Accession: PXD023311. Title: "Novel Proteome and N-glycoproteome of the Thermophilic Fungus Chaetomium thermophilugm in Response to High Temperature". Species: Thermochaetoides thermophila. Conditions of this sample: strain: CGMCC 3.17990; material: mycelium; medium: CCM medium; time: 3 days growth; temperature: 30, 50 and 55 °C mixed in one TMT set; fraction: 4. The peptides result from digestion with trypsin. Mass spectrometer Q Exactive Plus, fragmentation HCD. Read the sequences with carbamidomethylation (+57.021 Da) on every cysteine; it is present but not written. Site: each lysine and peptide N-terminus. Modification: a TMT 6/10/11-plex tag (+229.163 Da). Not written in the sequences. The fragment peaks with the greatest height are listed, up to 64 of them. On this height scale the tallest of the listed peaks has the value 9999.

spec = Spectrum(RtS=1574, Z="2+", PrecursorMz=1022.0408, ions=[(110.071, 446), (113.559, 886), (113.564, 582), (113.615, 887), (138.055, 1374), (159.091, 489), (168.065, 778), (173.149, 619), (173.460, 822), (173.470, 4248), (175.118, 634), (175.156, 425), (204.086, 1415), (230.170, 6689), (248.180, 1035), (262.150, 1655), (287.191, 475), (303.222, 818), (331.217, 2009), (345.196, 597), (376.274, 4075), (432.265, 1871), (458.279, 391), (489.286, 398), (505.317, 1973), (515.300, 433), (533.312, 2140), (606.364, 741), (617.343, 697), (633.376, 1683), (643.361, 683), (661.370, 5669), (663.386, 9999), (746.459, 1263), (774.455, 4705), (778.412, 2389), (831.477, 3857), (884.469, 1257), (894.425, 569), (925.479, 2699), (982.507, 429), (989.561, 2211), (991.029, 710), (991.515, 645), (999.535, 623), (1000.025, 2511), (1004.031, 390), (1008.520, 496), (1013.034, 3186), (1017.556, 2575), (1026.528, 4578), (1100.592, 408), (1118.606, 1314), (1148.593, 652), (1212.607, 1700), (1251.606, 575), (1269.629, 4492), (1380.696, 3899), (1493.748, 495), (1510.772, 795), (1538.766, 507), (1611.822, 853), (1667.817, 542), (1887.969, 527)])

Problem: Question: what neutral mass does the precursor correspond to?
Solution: Take the m/z, subtract 1.00728, multiply what remains by 2, and you get 2042.067 Da.

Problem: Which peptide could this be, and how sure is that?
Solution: TTTQLGWTFDGTEK (near certain, 99%)

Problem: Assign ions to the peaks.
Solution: 376.274: y1; 505.317: y2; 606.364: y3; 663.386: y4; 778.412: y5; 925.479: y6; 1026.528: y7; 1212.607: y8; 1269.629: y9; 1510.772: y11; 1611.822: y12; 331.217: b1; 432.265: b2; 533.312: b3; 661.370: b4; 774.455: b5; 831.477: b6; 1017.556: b7; 1118.606: b8; 1380.696: b10; 1538.766: b12; 1667.817: b13; 1008.520: y7-H2O; 1493.748: y11-NH3; 515.300: b3-H2O; 643.361: b4-H2O; 1100.592: b8-H2O; 303.222: a1; 633.376: a4; 746.459: a5; 989.561: a7; 1013.034: precursor-H2O 2+; 159.091: immonium W; 230.170: cleaved tag

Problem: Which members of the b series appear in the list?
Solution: b1, b2, b3, b4, b5, b6, b7, b8, b10, b12 and b13.

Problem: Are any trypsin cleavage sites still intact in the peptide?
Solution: The peptide contains none.